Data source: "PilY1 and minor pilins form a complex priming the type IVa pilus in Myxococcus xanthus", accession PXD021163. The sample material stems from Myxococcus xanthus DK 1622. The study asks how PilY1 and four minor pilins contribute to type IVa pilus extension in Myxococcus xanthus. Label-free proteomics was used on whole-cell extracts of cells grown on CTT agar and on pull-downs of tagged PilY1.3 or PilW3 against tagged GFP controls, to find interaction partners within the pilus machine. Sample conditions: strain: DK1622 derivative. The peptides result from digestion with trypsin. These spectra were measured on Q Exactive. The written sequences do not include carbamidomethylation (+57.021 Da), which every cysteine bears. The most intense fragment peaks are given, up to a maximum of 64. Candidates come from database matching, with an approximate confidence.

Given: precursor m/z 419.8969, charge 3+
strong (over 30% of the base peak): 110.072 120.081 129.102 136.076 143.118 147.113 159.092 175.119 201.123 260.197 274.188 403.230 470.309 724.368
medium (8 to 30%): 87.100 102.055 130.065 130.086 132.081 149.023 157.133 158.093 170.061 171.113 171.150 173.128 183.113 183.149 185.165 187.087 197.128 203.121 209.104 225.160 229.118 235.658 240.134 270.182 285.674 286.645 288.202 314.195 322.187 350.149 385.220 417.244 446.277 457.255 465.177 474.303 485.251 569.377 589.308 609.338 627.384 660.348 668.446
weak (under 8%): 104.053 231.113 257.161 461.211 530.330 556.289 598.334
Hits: {"LAHYLAWEVR": "confident"}
Molecular formula: C60H88N16O14
Precursor error: +1.8 ppm
Share of listed intensity explained: 33%
Protein: Response regulator (MXAN_5052, Q1D2B6)
Residues: 430-439
Species: Myxococcus xanthus
Annotated peaks:
175.119  y1
274.188  y2
403.230  y3
589.308  y4
660.348  y5
322.187  b3
485.251  b4
598.334  b5
158.093  y1-17
257.161  y2-17
385.220  y3-18
286.645  y4-17^2
157.133  a2
457.255  a4
102.055  Imm-E
110.072  Imm-H
136.076  Imm-Y
159.092  Imm-W
Likely interfering peptide: GLVVPVVR, 2+, precursor 419.78. Ions: b2 171.113, b3 270.182, y4 470.309, y5 569.377, y6 668.446